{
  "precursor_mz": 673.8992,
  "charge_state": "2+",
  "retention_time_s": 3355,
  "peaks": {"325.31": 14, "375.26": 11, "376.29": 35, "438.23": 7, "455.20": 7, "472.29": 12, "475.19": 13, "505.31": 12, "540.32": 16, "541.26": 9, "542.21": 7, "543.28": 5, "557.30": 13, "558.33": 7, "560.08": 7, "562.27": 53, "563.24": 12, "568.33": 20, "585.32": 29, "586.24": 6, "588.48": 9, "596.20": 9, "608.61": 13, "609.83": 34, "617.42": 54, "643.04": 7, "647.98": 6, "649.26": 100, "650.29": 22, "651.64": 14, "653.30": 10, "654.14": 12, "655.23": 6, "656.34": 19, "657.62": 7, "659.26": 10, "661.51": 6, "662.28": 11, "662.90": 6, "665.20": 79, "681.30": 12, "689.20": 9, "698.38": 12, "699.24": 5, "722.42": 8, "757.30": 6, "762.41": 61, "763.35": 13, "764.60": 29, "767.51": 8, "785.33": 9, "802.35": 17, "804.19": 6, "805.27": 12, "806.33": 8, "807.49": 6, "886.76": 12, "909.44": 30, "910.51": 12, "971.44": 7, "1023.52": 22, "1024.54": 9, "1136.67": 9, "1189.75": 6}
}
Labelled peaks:
| m/z | ion |
|---|---|
| 376.29 | y1 |
| 438.23 | b4 |
| 455.20 | y6(2+) |
| 505.31 | y2 |
| 557.30 | a5 |
| 562.27 | y3 |
| 563.24 | y3 M+1 |
| 568.33 | b5-NH3 |
| 585.32 | b5 |
| 586.24 | b5 M+1 |
| 617.42 | y9(2+) |
| 649.26 | y4 |
| 650.29 | y4 M+1 |
| 665.20 | precursor-H2O(2+) |
| 681.30 | b6-NH3 |
| 698.38 | b6 |
| 699.24 | b6 M+1 |
| 762.41 | y5 |
| 763.35 | y5 M+1 |
| 785.33 | b7 |
| 909.44 | y6 |
| 910.51 | y6 M+1 |
| 971.44 | b9 |
| 1023.52 | y7 |
| 1024.54 | y7 M+1 |
| 1136.67 | y8 |
Sequence: LPLNFLSGEK[+229.1629]
Confidence: confident, 99%
Mods: a TMT 6/10/11-plex tag on K10 | Theoretical neutral mass: 1345.7808 Da | Bonds covered: 9 of 9 | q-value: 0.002 | Source protein: N-alpha-acetyltransferase 15, NatA auxiliary subunit (NAA15, Q9BXJ9) | Species: Homo sapiens | Precursor neutral mass: 1345.784 Da | Residues whose order the peaks leave open: none

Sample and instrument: The analysed material came from Homo sapiens. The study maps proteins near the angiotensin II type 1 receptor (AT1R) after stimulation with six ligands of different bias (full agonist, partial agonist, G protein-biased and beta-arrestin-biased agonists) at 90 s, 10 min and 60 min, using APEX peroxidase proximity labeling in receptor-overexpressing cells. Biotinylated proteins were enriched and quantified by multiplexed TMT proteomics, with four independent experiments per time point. The sample: material: cells (streptavidin-enriched proximity-labeled proteins); genotype: doxycycline-inducible AT1R-APEX overexpression; extract: biotin-streptavidin enrichment; method: TMT multiplexed labeling, Orbitrap. For digestion, trypsin was used. Fragmentation: CID. Fragments were measured at unit resolution, so match them within 0.5 m/z.